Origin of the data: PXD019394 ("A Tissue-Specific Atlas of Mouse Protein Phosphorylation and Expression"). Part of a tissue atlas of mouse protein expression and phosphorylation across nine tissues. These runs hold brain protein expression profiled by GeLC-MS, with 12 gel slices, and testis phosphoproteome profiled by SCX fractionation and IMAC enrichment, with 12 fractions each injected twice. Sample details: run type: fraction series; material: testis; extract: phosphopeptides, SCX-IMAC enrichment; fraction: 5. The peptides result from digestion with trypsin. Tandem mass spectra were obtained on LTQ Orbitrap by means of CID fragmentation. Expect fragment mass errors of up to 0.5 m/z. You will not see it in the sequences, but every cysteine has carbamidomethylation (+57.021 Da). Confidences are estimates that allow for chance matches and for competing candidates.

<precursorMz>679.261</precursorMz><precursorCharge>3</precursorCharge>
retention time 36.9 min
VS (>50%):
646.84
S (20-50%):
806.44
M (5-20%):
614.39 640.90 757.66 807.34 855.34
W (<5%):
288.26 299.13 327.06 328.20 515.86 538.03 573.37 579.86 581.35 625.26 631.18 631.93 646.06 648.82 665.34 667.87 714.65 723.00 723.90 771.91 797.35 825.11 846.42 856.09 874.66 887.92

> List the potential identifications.
YYS(ph)DS(ph)DDELTVEQRR
Match probability: 98%
Runners-up: n/a

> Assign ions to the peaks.
* 515.86 = y(8)^2
* 714.65 = y(11)^2
* 855.34 = y(13)^2
* 327.06 = b(2)
* 665.34 = y(11)-H3PO4^2
* 806.44 = y(13)-H3PO4^2
* 299.13 = a(2)
* 646.84 = parent-H3PO4^3

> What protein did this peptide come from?
Biorientation of chromosomes in cell division protein 1-like 1 (Bod1l, E9Q6J5), residues 478 to 492.

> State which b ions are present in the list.
b2.

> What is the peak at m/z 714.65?
The peak at m/z 714.65 is assigned to y(11)^2, which represents the last 11 residues (SDDELTVEQRR), charge 2+.

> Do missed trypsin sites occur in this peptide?
Yes, 1: after R14.